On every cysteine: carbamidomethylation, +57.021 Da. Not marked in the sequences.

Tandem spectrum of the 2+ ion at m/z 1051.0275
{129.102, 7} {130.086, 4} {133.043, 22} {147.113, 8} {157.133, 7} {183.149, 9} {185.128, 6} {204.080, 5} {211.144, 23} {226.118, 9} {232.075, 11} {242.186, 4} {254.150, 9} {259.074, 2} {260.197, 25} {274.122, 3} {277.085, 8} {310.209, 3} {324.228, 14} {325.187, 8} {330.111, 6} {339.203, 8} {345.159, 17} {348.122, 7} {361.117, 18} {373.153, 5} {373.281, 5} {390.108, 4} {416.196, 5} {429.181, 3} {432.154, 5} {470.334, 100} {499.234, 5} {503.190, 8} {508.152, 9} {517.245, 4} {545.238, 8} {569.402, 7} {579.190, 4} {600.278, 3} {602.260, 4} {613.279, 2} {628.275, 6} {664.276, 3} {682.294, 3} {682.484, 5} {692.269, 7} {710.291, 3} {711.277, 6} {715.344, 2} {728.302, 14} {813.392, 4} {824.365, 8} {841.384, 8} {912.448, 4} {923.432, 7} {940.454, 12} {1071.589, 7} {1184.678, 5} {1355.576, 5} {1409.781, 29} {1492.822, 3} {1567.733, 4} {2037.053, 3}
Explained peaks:
y1+	147.113
y2+	260.197
y3+	373.281
y4+	470.334
y5+	569.402
y6+	682.484
y9+	1071.589
y10+	1184.678
y12+	1409.781
b2+	185.128
b3+	345.159
b4+	416.196
b5+	545.238
b6+	692.269
y1-H2O+	129.102
y1-NH3+	130.086
y2-H2O+	242.186
y13-CH4SO+	1492.822
b6-CH4SO+	628.275
b12-CH4SO+	1355.576
b14-CH4SO+	1567.733
a2+	157.133
a5+	517.245
a6+	664.276
internal PL-CO	183.149
internal CA-CO	204.080
internal PL	211.144
internal PQ	226.118
internal CA	232.075
internal EM[Oxidation]-H2O	259.074
internal LC	274.122
internal EM[Oxidation]	277.085
internal LVP	310.209
internal PLL	324.228
internal AEM[Oxidation]-H2O	330.111
internal PQL	339.203
internal AEM[Oxidation]	348.122
internal CAE	361.117
internal M[Oxidation]PQ	373.153
internal CND	390.108
internal PQLC	499.234
internal LCND	503.190
internal CAEM[Oxidation]	508.152
internal PQLCN	613.279
internal PQLCND	728.302
immonium C(cam)	133.043
Best match: ALCAEM[Oxidation]PQLCNDLVPLLK 0.99
Molecular formula: C90H153N23O28S3
Theoretical neutral mass: 2100.0418 Da
Precursor error: -0.6 ppm
Cleavages seen: 13 of 17
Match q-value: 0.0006
Taxon: Spodoptera frugiperda
Order not shown by the fragments: A1-L2, P7-Q8, C10-D12

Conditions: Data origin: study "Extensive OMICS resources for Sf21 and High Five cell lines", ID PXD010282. The study covers Spodoptera frugiperda and Trichoplusia ni. Experimental condition: strain: Sf21; material: cells; extract: tryptic peptides, high pH reversed-phase prefractionated; method: MaxQuant Andromeda peak list, HCD FTMS. Proteolysis was carried out with trypsin. Processing: isotope clusters collapsed and converted to charge 1; other peaks left as measured.